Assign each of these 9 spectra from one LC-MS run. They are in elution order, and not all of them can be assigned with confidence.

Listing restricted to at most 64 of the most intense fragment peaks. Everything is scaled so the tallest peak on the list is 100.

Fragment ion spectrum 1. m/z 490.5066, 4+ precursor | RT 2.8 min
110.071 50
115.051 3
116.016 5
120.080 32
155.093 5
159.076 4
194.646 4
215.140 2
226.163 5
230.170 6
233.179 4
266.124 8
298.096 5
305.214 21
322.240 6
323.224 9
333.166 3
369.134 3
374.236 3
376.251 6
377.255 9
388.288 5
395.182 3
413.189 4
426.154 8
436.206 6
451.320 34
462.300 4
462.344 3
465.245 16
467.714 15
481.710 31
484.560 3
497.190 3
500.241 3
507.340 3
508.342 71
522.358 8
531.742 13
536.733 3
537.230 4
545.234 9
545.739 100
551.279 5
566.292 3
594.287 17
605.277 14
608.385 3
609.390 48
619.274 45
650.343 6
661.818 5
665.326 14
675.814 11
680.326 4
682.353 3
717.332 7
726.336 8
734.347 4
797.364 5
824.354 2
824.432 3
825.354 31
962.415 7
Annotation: [(451.320, "y(1)"), (226.163, "y(1)^2+"), (508.342, "y(2)"), (609.390, "y(3)"), (465.245, "b(1)"), (594.287, "b(2)"), (665.326, "b(3)"), (825.354, "b(4)"), (962.415, "b(5)"), (481.710, "b(5)^2+"), (545.739, "b(6)^2+"), (619.274, "b(7)^2+"), (675.814, "b(8)^2+"), (726.336, "b(9)^2+"), (536.733, "b(6)-18^2+"), (537.230, "b(6)-17^2+"), (717.332, "b(9)-18^2+"), (566.292, "a(2)"), (797.364, "a(4)"), (159.076, "int TG"), (215.140, "int IT"), (266.124, "int HQ"), (298.096, "int C(cam)H"), (369.134, "int AC(cam)H"), (426.154, "int C(cam)HQ"), (497.190, "int AC(cam)HQ"), (110.071, "Imm-H"), (120.080, "Imm-F"), (305.214, "tag ion")]
Leading candidate: (tmtpro)-C(cam)EAC(cam)HQFITGK(tmtpro)
Estimated probability: 99%
Alternatives: none found
Mass error: -1.3 ppm

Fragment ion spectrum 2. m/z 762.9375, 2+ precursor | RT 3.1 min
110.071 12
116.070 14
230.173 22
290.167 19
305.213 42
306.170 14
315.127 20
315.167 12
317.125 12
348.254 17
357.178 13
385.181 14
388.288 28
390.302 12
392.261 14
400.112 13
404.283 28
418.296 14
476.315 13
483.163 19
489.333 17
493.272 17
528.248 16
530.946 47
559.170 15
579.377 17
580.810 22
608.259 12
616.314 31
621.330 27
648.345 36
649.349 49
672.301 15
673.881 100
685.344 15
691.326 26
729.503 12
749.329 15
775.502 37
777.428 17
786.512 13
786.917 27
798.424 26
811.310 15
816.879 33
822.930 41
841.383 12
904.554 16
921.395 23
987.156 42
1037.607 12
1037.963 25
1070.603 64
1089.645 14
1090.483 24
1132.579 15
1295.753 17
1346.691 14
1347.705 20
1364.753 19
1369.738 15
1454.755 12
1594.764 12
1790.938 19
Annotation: [(775.502, "y(5)"), (904.554, "y(6)"), (493.272, "b(2)"), (621.330, "b(3)"), (305.213, "tag ion")]
Leading candidate: (tmtpro)-MGQEPGVAK(tmtpro)
Estimated probability: 90%
Alternatives: none found
Mass error: -1.5 ppm

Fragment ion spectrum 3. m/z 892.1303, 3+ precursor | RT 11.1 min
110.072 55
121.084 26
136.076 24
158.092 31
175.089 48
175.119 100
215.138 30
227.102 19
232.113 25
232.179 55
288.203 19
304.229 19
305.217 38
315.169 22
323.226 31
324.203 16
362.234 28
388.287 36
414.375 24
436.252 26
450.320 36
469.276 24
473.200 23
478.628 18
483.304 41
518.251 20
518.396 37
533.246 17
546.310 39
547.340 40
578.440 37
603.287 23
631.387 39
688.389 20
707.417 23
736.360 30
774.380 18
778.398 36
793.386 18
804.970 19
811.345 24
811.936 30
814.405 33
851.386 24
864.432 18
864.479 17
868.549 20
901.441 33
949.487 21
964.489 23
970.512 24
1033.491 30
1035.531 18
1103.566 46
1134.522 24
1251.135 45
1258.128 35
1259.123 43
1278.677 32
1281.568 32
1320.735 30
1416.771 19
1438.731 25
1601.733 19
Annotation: [(175.119, "y(1)"), (518.251, "y(4)"), (736.360, "y(6)"), (851.386, "y(7)"), (964.489, "y(8)"), (1035.531, "y(9)"), (1281.568, "y(11)"), (436.252, "b(1)"), (868.549, "b(2)"), (483.304, "b(3)^2+"), (547.340, "b(5)^2+"), (158.092, "y(1)-17"), (631.387, "b(7)-18^2+"), (811.936, "b(10)-17^2+")]
Leading candidate: (tmtpro)-MK(tmtpro)PAGSVNDMALDAFDLDR
Estimated probability: 99%
Alternatives: none found
Mass error: -2.3 ppm

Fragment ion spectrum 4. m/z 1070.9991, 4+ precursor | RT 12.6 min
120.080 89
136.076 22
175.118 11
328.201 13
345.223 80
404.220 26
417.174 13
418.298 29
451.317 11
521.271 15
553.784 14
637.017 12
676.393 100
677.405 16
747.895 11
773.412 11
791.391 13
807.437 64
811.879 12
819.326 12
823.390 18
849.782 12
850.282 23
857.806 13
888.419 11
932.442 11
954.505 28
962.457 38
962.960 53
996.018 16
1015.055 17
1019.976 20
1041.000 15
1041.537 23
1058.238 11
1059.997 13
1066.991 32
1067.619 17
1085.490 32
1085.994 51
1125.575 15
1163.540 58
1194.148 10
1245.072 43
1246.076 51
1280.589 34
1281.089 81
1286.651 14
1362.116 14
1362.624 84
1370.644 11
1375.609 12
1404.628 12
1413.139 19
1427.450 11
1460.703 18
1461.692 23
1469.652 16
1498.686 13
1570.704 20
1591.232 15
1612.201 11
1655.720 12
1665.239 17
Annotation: [(175.118, "y(1)"), (345.223, "y(3)"), (823.390, "y(7)"), (1460.703, "y(13)"), (962.457, "y(17)^2+"), (1019.976, "y(18)^2+"), (1085.490, "y(19)^2+"), (1163.540, "y(21)^2+"), (1245.072, "y(22)^2+"), (1280.589, "y(23)^2+"), (1362.116, "y(24)^2+"), (1469.652, "y(26)^2+"), (418.298, "b(1)"), (676.393, "b(4)"), (807.437, "b(5)"), (954.505, "b(6)"), (1041.537, "b(7)"), (1286.651, "b(10)"), (328.201, "y(3)-17"), (1612.201, "y(30)-17^2+"), (1655.720, "y(31)-17^2+"), (1125.575, "b(8)-17"), (120.080, "Imm-F"), (136.076, "Imm-Y"), (962.960, "y(17)^2+ iso1"), (1085.994, "y(19)^2+ iso1"), (1281.089, "y(23)^2+ iso1")]
Leading candidate: (tmtpro)-LSGNMFSTGSGNTYAYGVMDSGYRPNLSPEEAYDLGR
Estimated probability: 99%
Alternatives: none found
Mass error: -1.8 ppm

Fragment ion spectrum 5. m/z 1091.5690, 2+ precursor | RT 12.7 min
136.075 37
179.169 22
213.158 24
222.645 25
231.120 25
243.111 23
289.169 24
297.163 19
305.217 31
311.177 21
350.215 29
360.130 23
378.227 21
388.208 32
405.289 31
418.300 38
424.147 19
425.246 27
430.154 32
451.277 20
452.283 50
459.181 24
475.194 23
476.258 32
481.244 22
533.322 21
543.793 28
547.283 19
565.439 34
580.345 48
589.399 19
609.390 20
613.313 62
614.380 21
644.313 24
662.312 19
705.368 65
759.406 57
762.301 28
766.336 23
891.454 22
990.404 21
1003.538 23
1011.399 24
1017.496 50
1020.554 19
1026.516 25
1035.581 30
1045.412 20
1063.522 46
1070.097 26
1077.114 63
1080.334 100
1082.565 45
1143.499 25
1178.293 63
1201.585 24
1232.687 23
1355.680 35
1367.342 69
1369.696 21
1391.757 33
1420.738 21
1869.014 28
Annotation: [(418.300, "b(1)"), (533.322, "b(2)"), (705.368, "b(4)"), (891.454, "b(5)"), (1201.585, "b(7)"), (1082.565, "parent-18^2+"), (136.075, "Imm-Y")]
Leading candidate: (tmtpro)-IDGDWYFAVADSSK(tmtpro)
Estimated probability: 90%
Alternatives: none found
Mass error: -0.2 ppm

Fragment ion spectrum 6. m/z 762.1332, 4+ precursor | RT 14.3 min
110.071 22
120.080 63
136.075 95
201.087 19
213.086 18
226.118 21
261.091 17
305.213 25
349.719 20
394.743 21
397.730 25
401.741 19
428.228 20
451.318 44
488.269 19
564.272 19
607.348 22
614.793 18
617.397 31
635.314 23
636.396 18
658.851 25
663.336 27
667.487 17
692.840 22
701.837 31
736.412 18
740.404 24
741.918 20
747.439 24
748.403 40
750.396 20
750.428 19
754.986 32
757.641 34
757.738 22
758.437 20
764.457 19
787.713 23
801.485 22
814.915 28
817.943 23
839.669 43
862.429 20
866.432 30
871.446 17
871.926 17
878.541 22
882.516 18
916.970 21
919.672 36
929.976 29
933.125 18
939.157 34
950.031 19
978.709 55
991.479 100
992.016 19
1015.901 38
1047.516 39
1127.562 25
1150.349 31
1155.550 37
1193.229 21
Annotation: [(564.272, "y(5)"), (635.314, "y(6)"), (748.403, "y(7)"), (617.397, "b(3)"), (801.485, "b(5)"), (757.641, "parent-18^4+"), (120.080, "Imm-F")]
Leading candidate: (tmtpro)-IAQPSMTASPQTEEFFDLIASSQSR
Estimated probability: 60%
Alternatives: none found

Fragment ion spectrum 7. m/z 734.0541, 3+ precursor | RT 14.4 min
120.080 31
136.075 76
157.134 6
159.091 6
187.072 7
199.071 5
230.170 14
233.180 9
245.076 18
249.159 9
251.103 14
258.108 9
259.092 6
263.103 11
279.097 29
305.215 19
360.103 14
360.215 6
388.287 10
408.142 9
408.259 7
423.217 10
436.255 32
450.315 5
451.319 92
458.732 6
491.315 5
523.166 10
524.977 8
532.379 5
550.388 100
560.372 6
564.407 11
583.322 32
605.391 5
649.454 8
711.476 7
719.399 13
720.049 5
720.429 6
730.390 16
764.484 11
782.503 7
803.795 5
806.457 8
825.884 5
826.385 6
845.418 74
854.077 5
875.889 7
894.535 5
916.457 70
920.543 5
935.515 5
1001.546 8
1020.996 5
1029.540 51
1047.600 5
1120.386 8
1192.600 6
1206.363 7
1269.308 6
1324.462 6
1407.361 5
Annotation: [(451.319, "y(1)"), (550.388, "y(2)"), (649.454, "y(3)"), (764.484, "y(4)"), (436.255, "b(1)"), (583.322, "b(2)"), (730.390, "b(3)"), (845.418, "b(4)"), (916.457, "b(5)"), (1029.540, "b(6)"), (1192.600, "b(7)"), (532.379, "y(2)-18"), (408.259, "a(1)"), (1001.546, "a(6)"), (187.072, "int DA"), (245.076, "int DE"), (251.103, "int YD-28"), (263.103, "int FD"), (279.097, "int YD"), (360.103, "int DED"), (408.142, "int YDE"), (523.166, "int YDED"), (120.080, "Imm-F"), (136.075, "Imm-Y"), (305.215, "tag ion")]
Leading candidate: (tmtpro)-MFFDALYDEDVVK(tmtpro)
Estimated probability: 99%
Alternatives: none found
Mass error: -0.6 ppm

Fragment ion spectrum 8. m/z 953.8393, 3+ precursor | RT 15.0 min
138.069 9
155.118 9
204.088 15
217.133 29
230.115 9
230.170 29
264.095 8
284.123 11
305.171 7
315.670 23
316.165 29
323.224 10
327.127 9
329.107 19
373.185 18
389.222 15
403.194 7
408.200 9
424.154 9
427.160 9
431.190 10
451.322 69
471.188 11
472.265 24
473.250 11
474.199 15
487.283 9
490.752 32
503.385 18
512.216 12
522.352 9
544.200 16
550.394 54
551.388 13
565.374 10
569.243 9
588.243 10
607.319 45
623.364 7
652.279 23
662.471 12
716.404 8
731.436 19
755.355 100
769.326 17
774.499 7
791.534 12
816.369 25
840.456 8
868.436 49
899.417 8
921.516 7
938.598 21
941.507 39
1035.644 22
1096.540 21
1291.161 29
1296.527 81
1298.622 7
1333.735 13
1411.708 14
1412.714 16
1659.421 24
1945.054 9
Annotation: [(451.322, "y(1)"), (550.394, "y(2)"), (791.534, "y(4)"), (938.598, "y(5)"), (1035.644, "y(6)"), (755.355, "b(4)"), (868.436, "b(5)"), (1298.622, "b(9)"), (1411.708, "b(10)"), (774.499, "y(4)-17"), (1333.735, "y(9)-18"), (716.404, "y(10)-17^2+"), (316.165, "int PFA"), (373.185, "int PFQ"), (389.222, "int FQI"), (431.190, "int PFAD"), (1412.714, "b(10) iso1")]
Leading candidate: (tmtpro)-DYGDLPFADIPNDSPFQIVK(tmtpro)
Estimated probability: 90%
Alternatives: none found
Mass error: -0.9 ppm

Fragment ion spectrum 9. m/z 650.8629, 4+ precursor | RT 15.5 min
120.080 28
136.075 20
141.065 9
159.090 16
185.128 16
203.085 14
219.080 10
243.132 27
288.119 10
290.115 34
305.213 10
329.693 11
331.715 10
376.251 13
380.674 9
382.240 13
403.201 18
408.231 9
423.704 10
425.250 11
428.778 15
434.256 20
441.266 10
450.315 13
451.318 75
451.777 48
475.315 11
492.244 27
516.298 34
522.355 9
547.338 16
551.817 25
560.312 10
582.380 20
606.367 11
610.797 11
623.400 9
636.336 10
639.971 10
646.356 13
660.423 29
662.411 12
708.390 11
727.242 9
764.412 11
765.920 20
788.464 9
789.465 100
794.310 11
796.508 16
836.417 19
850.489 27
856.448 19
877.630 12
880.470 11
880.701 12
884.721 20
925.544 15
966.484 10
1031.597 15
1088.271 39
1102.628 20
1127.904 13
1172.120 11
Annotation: [(451.318, "y(1)"), (522.355, "y(2)"), (623.400, "y(3)"), (434.256, "b(1)"), (547.338, "b(2)"), (660.423, "b(3)"), (789.465, "b(4)"), (1031.597, "b(6)"), (1102.628, "b(7)"), (662.411, "y(4)-18"), (850.489, "y(6)-18"), (646.356, "parent-18^4+"), (290.115, "int SMA"), (403.201, "int ALSM"), (305.213, "tag ion")]
Leading candidate: (tmtpro)-ELLELEALSMAVESTGTAK(tmtpro)
Estimated probability: 99%
Alternatives: none found
Mass error: -1.9 ppm

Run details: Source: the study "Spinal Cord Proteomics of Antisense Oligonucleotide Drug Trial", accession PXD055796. Source species: Homo sapiens. Sample details: run type: fraction series; material: spinal cord tissue; extract: high-pH reversed-phase peptide fraction; fraction: 87. Protein cleavage by trypsin. Instrument: Orbitrap Astral, HCD.